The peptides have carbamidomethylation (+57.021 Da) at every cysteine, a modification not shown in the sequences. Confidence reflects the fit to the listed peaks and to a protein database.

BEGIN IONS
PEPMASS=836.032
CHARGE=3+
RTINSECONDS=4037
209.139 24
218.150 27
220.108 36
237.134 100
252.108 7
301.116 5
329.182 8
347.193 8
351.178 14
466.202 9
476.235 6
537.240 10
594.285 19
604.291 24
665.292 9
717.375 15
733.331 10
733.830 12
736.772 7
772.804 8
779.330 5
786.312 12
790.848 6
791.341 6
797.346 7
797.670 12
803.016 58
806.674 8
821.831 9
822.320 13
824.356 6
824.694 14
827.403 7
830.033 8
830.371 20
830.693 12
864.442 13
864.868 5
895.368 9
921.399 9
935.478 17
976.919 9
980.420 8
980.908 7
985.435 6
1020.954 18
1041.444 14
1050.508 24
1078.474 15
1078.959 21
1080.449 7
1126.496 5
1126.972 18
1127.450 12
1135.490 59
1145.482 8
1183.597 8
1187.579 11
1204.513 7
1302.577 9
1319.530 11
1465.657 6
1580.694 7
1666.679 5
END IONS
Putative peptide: VHNDAQNFDYDHDAFLGAEEAK
Probability: 0.99
Modifications: none
Elemental formula: C109H152N30O39
Monoisotopic mass: 2505.0833 Da
Observed mass: 2505.074 Da
Order not fixed by the main ion series: A21-K22
Assigned peaks: 237.134 -> b2 | 1135.490 -> y20++ | 803.016 -> y21+++ | 218.150 -> y2 | 1050.508 -> y10 | 209.139 -> a2 | 604.291 -> y6 | 830.371 -> p-NH3+++ | 594.285 -> y11++ | 1126.972 -> y20-NH3++ | 1020.954 -> y18++ | 935.478 -> y9 | 1078.474 -> y19++ | 717.375 -> y7 | 351.178 -> b3 | 1041.444 -> b9 | 864.442 -> y8 | 786.312 -> b13++ | 733.830 -> y13++ iso1 | 1187.579 -> y11 | 1319.530 -> b11 | 733.331 -> y13++ | 537.240 -> b5 | 665.292 -> b6 | 921.399 -> y16++ | 1302.577 -> y12 | 466.202 -> b4 | 976.919 -> y17-NH3++ | 895.368 -> b15++ | 821.831 -> b14++ | 830.033 -> p-H2O+++ | 980.420 -> b17++ | 329.182 -> y3-H2O | 347.193 -> y3 | 1580.694 -> y14 | 252.108 -> int(HN) | 1080.449 -> b19++ | 1204.513 -> b10 | 985.435 -> y17++ | 476.235 -> y4 | 1465.657 -> y13 | 790.848 -> y14++ | 779.330 -> b7 | 1126.496 -> y20-H2O++ | 301.116 -> int(NDA)

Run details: The specimen is from Cricetulus griseus. Recorded for this sample: strain: CHO-K1 (monoclonal antibody producing); material: cells; medium: SFM-II; treatment: temperature shift to 31 °C. Enzyme used for proteolysis: trypsin. The peptide ions were fragmented by HCD; the mass spectrometer was Orbitrap Eclipse.